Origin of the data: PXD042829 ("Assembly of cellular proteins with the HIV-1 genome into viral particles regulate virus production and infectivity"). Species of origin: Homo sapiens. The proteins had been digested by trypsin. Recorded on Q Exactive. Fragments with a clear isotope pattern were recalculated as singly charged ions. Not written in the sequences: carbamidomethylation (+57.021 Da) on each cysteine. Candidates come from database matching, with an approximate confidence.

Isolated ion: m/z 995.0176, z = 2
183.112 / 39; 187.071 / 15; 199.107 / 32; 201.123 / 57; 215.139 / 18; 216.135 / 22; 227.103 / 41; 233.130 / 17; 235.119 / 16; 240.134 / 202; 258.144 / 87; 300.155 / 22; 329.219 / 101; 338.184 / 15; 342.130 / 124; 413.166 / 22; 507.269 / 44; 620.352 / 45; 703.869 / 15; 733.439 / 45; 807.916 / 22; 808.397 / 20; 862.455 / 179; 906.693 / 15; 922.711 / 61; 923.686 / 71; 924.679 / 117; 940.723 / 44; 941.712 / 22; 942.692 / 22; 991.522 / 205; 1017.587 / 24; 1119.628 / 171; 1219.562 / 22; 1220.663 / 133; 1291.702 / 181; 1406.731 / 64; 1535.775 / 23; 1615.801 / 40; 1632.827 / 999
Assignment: LSGVPEDATKEEILNAFR, 99%
Calculated monoisotopic mass: 1988.0215 Da; Protein match: RNA-binding protein 6 (RBM6, P78332)
Annotated peaks:
507.269 → y(4)
620.352 → y(5)
733.439 → y(6)
991.522 → y(8)
1119.628 → y(9)
1220.663 → y(10)
1291.702 → y(11)
1406.731 → y(12)
703.869 → y(12)(2+)
1535.775 → y(13)
1632.827 → y(14)
201.123 → b(2)
258.144 → b(3)
1615.801 → y(14)-NH3
807.916 → y(14)-H2O(2+)
808.397 → y(14)-NH3(2+)
183.112 → b(2)-H2O
240.134 → b(3)-H2O
187.071 → int DA
199.107 → int PE-CO
227.103 → int PE
342.130 → int PED
413.166 → int PEDA